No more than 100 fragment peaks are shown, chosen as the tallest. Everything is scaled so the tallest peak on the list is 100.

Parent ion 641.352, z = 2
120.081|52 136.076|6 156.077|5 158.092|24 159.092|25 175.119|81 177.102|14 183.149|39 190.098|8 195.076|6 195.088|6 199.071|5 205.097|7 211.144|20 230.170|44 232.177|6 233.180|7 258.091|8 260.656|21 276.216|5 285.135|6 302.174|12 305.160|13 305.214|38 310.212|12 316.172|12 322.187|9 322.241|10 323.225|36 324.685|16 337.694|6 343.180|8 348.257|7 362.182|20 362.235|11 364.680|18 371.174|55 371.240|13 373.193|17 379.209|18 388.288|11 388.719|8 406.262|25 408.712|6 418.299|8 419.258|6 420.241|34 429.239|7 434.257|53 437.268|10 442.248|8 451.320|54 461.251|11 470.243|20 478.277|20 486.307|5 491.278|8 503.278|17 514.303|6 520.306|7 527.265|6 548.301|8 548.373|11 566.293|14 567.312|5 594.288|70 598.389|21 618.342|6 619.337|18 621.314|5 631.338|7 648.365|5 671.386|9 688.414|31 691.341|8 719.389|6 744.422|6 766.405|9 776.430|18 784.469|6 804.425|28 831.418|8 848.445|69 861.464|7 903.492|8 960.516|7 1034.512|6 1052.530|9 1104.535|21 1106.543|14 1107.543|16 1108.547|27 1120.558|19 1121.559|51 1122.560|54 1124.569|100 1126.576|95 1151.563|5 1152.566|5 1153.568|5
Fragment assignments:
- 175.12: y1
- 322.19: y2
- 379.21: y3
- 478.28: y4
- 688.41: y6
- 848.45: y7
- 434.26: b1
- 594.29: b2
- 691.34: b3
- 804.43: b4
- 903.49: b5
- 960.52: b6
- 158.09: y1-NH3
- 305.16: y2-NH3
- 362.18: y3-NH3
- 461.25: y4-NH3
- 671.39: y6-NH3
- 831.42: y7-NH3
- 406.26: a1
- 566.29: a2
- 776.43: a4
- 310.21: internal PIV
- 371.17: internal C[Carbamidomethyl]PI
- 470.24: internal C[Carbamidomethyl]PIV
- 514.30: internal PIVGF
- 120.08: immonium F
- 305.21: intact tag
Best hit: [TMTpro]-EC[Carbamidomethyl]PIVGFR
Confidence: 99%
Other candidates: none in contention
Mods: a TMTpro tag on the N-terminus and carbamidomethylation on C2
Monoisotopic mass: 1280.6872 Da
Matched intensity: 39%
Backbone bonds with an ion: 7 of 7
Protein: Utrophin (Utrn, G3V7L1)
Protein positions: 3062-3069
Organism: Rattus norvegicus
Order not shown by the fragments: none

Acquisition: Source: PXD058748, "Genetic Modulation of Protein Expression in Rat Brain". The biological material was derived from Rattus norvegicus. Conditions of this sample: material: whole brain. Digestion enzyme: trypsin. Fragmentation by HCD; spectra measured on Orbitrap Fusion.